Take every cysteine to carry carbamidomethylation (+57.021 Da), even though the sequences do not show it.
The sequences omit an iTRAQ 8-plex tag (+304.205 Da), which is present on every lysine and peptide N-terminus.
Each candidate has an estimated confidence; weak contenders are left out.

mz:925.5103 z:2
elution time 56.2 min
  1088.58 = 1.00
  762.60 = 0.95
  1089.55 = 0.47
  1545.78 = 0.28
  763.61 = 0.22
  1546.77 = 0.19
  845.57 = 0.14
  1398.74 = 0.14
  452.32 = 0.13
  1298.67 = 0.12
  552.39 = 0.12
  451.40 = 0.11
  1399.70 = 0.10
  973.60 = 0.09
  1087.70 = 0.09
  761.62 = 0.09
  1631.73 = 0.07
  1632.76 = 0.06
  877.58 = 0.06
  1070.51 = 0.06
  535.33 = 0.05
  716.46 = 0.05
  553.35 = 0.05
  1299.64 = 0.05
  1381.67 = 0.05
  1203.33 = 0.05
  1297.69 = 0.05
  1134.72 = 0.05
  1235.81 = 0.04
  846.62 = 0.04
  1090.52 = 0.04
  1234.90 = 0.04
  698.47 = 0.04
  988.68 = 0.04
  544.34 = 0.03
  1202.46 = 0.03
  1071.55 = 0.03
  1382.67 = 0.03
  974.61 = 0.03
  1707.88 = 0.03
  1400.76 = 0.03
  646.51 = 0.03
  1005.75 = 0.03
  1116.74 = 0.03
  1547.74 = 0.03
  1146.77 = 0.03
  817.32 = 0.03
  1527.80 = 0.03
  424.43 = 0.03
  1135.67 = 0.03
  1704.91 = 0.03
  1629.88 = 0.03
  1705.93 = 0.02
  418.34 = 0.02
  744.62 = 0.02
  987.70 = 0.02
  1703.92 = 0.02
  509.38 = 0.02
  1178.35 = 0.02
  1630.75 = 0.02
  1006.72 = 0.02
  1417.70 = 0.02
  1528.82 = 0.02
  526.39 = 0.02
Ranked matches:
#1 FTYEQDPITK 99%
Calculated monoisotopic mass: 1849.0083 Da
Neutral mass: 1849.006 Da
Order taken from the database: P7-I8
Assignments: a1+ = 424.43, y1+ = 451.40, b1+ = 452.32, y2+ = 552.39, b2+ = 553.35, b3-H2O+ = 698.47, b3+ = 716.46, y4-H2O+ = 744.62, y4+ = 762.60, y4+ iso1 = 763.61, b4+ = 845.57, b4+ iso1 = 846.62, y5+ = 877.58, b5+ = 973.60, b5+ iso1 = 974.61, y6-H2O+ = 987.70, y6-NH3+ = 988.68, y6+ = 1005.75, y6+ iso1 = 1006.72, b6-H2O+ = 1070.51, b6+ = 1088.58, b6+ iso1 = 1089.55, y7-H2O+ = 1116.74, y7+ = 1134.72, y7+ iso1 = 1135.67, y8+ = 1297.69, b8+ = 1298.67, b8+ iso1 = 1299.64, y9+ = 1398.74

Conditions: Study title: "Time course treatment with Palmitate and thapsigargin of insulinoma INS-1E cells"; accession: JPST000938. The biological source of the sample is Rattus rattus. Recorded for this sample: material: INS-1E insulinoma cells; strain: INS-1E. The proteins underwent trypsin digestion. Tandem mass spectra were obtained on LTQ Orbitrap Velos by means of CID fragmentation. The fragment scans are low resolution (about ±0.5 m/z).